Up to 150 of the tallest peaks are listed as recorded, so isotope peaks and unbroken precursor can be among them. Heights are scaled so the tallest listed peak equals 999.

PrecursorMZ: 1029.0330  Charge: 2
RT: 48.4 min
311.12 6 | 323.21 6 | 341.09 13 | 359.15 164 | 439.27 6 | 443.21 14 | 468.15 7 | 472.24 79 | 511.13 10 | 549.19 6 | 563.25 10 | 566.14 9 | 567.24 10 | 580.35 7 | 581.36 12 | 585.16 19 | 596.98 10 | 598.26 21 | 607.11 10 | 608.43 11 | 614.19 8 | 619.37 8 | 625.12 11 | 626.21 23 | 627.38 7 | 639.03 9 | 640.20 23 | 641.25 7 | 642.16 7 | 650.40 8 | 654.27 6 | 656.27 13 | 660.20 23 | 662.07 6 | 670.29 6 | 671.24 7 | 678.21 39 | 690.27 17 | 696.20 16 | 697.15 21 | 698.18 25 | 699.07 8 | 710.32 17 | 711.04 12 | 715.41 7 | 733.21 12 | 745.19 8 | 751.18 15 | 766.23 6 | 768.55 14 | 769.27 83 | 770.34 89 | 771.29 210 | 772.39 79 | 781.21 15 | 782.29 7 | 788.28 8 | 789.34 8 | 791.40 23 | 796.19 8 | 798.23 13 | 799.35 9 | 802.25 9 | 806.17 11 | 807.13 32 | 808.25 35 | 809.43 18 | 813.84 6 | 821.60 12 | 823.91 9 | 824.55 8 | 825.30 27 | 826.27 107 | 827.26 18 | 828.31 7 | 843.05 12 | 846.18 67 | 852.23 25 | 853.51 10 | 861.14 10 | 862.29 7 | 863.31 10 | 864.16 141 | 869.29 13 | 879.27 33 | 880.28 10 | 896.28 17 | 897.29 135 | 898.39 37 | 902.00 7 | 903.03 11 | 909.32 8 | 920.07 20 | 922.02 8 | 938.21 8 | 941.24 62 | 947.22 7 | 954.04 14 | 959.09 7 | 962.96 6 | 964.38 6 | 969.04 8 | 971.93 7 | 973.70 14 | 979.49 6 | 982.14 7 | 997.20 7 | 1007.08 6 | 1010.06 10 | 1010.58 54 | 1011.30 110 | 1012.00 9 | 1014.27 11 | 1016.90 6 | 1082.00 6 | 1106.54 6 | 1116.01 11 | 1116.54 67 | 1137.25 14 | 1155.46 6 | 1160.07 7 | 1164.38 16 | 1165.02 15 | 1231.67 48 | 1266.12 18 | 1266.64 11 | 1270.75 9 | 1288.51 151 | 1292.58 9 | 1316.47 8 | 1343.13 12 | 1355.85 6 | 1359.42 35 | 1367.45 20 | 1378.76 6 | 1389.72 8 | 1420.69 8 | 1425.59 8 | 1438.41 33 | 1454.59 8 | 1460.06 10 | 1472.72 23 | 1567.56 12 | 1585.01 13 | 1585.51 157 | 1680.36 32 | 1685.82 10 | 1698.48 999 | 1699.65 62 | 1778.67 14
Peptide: DAIDAVLAGDPVETAFLPSR
Probability correct: 99%
Mods: none
Elemental formula: C91H145N23O31
Bonds covered: 10 of 19
Protein match: Redoxin domain protein (VNG_0711C, Q9HRG4)
Location: 164-183
Species: Halobacterium salinarum
Precursor neutral mass: 2056.051 Da
Order not fixed by the main ion series: D1-I3, D4-V6, P11-E13, T14-A15, P18-R20
Ion assignments:
mz,ion
359.15,y_3
472.24,y_4
791.40,y_7
1116.54,y_10
1231.67,y_11
1288.51,y_12
1359.42,y_13
1472.72,y_14
879.27,y_17(2+)
698.18,b_7
769.27,b_8
826.27,b_9
941.24,b_10
1438.41,b_15
1585.51,b_16
1698.48,b_17
808.25,b_9-H2O
699.07,b_7 13C
809.43,b_9-H2O 13C
827.26,b_9 13C
1699.65,b_17 13C

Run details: Organisms in this study: Halobacterium salinarum and Homo sapiens. The sample: strain: NRC-1; material: gas vesicle-depleted cell lysate; medium: complex Halobacterium medium with trace metals (CM+). The peptides come from proteins digested with trypsin. Fragmentation: CID; instrument: LTQ Orbitrap. Fragment tolerance: 0.5 m/z.